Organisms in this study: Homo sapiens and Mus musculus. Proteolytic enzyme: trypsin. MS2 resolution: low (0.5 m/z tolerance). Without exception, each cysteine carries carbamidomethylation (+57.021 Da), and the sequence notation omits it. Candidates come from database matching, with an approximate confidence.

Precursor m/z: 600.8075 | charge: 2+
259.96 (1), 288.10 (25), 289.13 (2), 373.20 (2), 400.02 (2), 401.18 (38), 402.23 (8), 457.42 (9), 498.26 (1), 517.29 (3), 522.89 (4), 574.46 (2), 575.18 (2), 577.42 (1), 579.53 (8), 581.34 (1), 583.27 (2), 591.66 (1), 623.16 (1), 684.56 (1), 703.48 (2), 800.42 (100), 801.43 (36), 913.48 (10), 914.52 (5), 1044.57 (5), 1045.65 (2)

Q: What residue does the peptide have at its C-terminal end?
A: K (lysine).

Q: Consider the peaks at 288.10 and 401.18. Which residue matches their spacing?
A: The separation is 113.08, consistent with leucine or isoleucine (L/I) at residue mass 113.08.

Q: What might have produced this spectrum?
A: [Carbamyl]-IMLPWDPTGK
P(correct): 90%

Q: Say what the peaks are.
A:
y7	800.42
b3	401.18
y7 isotope	801.43
b2	288.10
y8	913.48
y8++	457.42
y4	402.23
y8 isotope	914.52
y9	1044.57
y9++	522.89
y5	517.29
a3	373.20
y9 isotope	1045.65
b4	498.26